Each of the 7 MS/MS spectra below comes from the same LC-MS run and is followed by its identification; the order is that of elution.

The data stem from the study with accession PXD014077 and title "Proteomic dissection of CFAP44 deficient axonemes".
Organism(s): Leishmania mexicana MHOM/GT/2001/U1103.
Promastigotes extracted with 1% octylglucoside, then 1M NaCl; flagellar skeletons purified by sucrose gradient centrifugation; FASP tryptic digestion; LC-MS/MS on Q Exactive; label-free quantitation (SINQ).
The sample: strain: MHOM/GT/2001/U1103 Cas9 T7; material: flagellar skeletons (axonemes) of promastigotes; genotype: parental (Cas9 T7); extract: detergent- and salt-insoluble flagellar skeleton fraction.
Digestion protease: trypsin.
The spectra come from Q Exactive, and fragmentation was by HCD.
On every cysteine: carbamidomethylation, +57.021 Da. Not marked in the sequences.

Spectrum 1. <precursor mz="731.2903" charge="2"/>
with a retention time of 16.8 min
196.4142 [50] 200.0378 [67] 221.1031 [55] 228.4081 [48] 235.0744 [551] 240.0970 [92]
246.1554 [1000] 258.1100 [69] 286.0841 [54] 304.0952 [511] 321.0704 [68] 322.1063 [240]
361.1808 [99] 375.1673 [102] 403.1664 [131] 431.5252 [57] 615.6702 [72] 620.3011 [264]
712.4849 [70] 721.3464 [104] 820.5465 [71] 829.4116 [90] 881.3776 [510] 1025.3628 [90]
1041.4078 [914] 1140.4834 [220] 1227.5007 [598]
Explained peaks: 246.1554 is y2 +AR, 361.1808 is y3 +D, 620.3011 is y6 +STA, 721.3464 is y7 +T, 881.3776 is y8 +C, 1041.4078 is y9 +C, 1140.4834 is y10 +V, 1227.5007 is y11 +S, 235.0744 is b2 +SM(ox), 322.1063 is b3 +S, 258.1100 is b3-CH4SO, 304.0952 is b3-H2O, 403.1664 is b4-H2O, 321.0704 is int CC
Best match: SM(ox)SVCCTSTADAR (99%)

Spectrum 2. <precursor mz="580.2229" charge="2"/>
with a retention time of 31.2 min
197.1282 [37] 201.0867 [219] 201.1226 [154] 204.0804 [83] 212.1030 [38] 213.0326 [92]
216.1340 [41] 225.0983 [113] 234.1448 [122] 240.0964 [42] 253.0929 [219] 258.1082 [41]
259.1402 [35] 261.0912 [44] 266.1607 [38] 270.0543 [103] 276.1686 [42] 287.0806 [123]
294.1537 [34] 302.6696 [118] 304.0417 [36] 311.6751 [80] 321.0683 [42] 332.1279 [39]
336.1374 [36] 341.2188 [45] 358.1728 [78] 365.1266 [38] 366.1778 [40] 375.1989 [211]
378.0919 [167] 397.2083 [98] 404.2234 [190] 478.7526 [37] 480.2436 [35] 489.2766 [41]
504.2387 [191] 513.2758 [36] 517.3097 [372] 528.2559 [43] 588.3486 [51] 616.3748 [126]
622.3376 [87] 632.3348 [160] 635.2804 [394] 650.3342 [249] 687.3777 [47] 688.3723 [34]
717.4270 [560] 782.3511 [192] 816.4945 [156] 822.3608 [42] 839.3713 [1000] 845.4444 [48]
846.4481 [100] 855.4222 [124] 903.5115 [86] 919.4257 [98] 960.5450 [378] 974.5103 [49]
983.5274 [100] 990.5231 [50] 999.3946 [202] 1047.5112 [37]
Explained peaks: 375.1989 is y3 +AER, 504.2387 is y4 +E, 635.2804 is y5 +M, 782.3511 is y6 +F, 839.3713 is y7 +G, 999.3946 is y8 +C, 321.0683 is b2 +CC, 378.0919 is b3 +G, 358.1728 is y3-NH3, 332.1279 is int MEA, 336.1374 is int GFM, 365.1266 is int CGF
Best match: CCGFMEAER (99%)

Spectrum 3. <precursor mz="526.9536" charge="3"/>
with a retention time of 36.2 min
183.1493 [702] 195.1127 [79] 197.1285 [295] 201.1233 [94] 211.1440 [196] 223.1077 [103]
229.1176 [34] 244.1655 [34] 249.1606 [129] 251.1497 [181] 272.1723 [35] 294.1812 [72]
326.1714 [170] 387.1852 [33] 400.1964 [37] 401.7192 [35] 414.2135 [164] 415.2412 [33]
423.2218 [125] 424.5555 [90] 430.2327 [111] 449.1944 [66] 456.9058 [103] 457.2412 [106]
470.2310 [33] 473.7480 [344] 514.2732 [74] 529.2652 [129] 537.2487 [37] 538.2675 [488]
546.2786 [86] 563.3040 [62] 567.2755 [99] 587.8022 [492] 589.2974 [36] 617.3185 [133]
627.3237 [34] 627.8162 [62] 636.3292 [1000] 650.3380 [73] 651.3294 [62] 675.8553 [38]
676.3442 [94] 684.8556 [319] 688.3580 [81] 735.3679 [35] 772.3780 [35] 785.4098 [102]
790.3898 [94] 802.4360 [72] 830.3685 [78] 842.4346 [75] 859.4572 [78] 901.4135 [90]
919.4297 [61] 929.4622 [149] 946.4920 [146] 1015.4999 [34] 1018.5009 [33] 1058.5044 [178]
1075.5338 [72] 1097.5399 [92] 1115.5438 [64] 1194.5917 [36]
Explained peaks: 563.3040 is y4, 802.4360 is y7 +PAA, 401.7192 is y7++, 859.4572 is y8 +G, 430.2327 is y8++, 946.4920 is y9 +S, 473.7480 is y9++, 1075.5338 is y10 +E, 538.2675 is y10++, 587.8022 is y11++ +V, 636.3292 is y12++ +P, 424.5555 is y12+++, 684.8556 is y13++ +P, 456.9058 is y13+++, 211.1440 is b2 +PL, 415.2412 is y3-NH3, 546.2786 is y4-NH3, 617.3185 is y5-NH3, 688.3580 is y6-NH3, 785.4098 is y7-NH3, 842.4346 is y8-NH3, 929.4622 is y9-NH3, 1058.5044 is y10-NH3, 529.2652 is y10-H2O++, 627.3237 is y12-H2O++, 627.8162 is y12-NH3++, 675.8553 is y13-H2O++, 676.3442 is y13-NH3++, 183.1493 is a2, 195.1127 is int PP, 197.1285 is int PV, 201.1233 is int VE-CO, 229.1176 is int VE, 294.1812 is int PPV, 326.1714 is int PVE, 423.2218 is int PPVE, 567.2755 is int PPVESG, 457.2412 is y13+++ M+1
Best match: PLPPVESGPAAMTRR (99%)

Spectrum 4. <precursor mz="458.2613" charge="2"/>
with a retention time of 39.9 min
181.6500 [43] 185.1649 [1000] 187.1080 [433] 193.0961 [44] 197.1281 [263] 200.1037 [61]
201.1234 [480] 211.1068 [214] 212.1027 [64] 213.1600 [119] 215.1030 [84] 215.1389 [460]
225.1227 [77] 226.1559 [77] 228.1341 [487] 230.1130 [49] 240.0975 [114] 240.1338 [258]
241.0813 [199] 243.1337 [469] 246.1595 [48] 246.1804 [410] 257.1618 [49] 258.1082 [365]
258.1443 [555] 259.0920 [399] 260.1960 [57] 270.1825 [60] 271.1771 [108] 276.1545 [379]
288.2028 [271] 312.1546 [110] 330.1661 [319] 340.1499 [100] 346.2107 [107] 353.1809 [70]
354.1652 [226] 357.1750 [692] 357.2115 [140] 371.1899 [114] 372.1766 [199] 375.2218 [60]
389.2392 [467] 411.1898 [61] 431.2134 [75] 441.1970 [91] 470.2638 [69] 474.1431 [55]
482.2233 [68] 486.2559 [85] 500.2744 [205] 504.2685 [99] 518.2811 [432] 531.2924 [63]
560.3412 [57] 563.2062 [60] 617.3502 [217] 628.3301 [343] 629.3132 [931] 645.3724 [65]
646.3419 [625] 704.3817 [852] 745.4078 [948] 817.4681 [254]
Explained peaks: 276.1545 is y2 +EK, 389.2392 is y3 +L, 518.2811 is y4 +E, 646.3419 is y5 +Q, 745.4078 is y6 +V, 270.1825 is b3 +GLV, 258.1443 is y2-H2O, 500.2744 is y4-H2O, 628.3301 is y5-H2O, 629.3132 is y5-NH3, 353.1809 is int QEL-H2O, 354.1652 is int ELE-H2O, 357.1750 is int VQE, 371.1899 is int QEL, 372.1766 is int ELE, 470.2638 is int LVQE
Best match: GLVQELEK (99%)

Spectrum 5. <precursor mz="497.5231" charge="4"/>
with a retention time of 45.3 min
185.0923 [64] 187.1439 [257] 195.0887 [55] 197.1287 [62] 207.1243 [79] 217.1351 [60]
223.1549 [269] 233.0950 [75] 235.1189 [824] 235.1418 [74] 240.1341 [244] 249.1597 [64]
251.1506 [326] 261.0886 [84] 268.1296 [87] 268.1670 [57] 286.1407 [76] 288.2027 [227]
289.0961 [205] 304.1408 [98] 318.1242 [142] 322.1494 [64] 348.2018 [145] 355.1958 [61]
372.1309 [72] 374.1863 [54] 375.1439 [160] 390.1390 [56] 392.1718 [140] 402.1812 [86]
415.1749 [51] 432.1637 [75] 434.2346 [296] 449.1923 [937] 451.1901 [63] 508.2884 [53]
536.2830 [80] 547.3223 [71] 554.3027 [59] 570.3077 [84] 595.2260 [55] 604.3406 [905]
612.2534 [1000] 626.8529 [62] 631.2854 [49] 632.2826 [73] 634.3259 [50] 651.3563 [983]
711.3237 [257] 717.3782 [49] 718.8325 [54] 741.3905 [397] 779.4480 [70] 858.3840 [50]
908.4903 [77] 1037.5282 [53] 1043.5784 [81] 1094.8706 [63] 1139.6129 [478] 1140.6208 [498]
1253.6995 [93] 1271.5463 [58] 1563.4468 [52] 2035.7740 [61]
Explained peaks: 434.2346 is y4, 547.3223 is y5 +I, 604.3406 is y6 +G, 1139.6129 is y11, 570.3077 is y11++, 626.8529 is y12++ +L, 268.1296 is int PST-H2O, 286.1407 is int PST, 304.1408 is int SPH-H2O, 322.1494 is int SPH, 348.2018 is int PHL, 536.2830 is int PSTLH, 1140.6208 is y11 M+1
Best match: GAATLSPHLPSTLHGITTGR (90%)
Further peaks fit a co-eluting peptide: GGNWQYIMEEKPHELR, charge 4, m/z 497.49; its peaks: 288.2027 is y2, 554.3027 is y4, 651.3563 is y5, 779.4480 is y6, 908.4903 is y7, 1037.5282 is y8

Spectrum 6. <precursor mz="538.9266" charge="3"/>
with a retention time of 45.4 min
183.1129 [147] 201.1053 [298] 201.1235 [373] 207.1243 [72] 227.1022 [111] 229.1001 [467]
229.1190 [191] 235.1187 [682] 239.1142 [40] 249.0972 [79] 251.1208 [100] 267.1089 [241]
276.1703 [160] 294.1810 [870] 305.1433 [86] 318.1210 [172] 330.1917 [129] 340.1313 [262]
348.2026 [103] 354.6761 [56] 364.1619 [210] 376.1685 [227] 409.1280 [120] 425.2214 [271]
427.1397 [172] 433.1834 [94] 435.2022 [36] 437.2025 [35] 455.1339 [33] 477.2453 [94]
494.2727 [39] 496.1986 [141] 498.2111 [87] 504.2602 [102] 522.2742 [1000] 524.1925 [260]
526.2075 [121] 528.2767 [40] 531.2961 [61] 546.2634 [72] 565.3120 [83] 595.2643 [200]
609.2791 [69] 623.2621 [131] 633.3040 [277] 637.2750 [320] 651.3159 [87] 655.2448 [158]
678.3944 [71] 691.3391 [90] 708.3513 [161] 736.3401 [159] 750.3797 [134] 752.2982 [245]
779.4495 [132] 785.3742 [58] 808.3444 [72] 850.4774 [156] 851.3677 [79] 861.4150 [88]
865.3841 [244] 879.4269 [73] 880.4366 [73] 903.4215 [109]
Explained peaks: 294.1810 is y2 +FK, 425.2214 is y3 +M, 522.2742 is y4 +P, 651.3159 is y5 +E, 750.3797 is y6 +V, 879.4269 is y7 +E, 348.2026 is b3 +IPH, 477.2453 is b4 +E, 637.2750 is b5 +C, 736.3401 is b6 +V, 865.3841 is b7 +E, 276.1703 is y2-H2O, 504.2602 is y4-H2O, 633.3040 is y5-H2O, 861.4150 is y7-H2O, 330.1917 is b3-H2O, 609.2791 is a5, 708.3513 is a6, 364.1619 is int PHE, 376.1685 is int PMF, 409.1280 is int HEC-H2O, 427.1397 is int HEC, 524.1925 is int PHEC, 526.2075 is int HECV, 623.2621 is int PHECV, 752.2982 is int PHECVE, 880.4366 is y7 M+1
Best match: IPHECVEVEPMFK (99%)

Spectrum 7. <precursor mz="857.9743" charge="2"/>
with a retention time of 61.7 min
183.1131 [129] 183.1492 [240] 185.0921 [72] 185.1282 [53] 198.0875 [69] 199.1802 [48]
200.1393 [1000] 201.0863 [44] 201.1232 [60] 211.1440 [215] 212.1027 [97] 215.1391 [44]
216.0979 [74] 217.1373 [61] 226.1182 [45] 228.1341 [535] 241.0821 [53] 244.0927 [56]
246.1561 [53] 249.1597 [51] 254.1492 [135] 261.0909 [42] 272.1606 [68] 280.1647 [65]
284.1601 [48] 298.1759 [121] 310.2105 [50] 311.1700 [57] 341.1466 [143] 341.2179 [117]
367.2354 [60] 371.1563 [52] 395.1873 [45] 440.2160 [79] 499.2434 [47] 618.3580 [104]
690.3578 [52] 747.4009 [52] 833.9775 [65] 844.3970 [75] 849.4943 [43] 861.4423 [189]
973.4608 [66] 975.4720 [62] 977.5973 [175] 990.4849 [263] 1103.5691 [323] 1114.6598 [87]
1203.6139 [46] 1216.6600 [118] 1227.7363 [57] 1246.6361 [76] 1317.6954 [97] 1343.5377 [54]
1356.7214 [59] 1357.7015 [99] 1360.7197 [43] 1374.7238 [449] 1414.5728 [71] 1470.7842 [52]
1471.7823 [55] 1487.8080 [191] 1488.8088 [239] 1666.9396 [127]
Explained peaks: 618.3580 is y5, 747.4009 is y6 +E, 861.4423 is y7 +N, 990.4849 is y8 +E, 1103.5691 is y9 +L, 1216.6600 is y10 +L, 1317.6954 is y11 +T, 1374.7238 is y12 +G, 1487.8080 is y13 +I, 228.1341 is b2 +NI, 341.2179 is b3 +I, 973.4608 is y8-NH3, 1356.7214 is y12-H2O, 1357.7015 is y12-NH3, 1470.7842 is y13-NH3, 200.1393 is a2, 183.1131 is int SL-H2O, 201.1232 is int SL, 215.1391 is int TL, 216.0979 is int EN-CO, 244.0927 is int EN, 254.1492 is int IGT-H2O, 272.1606 is int IGT, 1471.7823 is y13-NH3 M+1, 1488.8088 is y13 M+1
Best match: NIIGTLLENESLRDK (99%)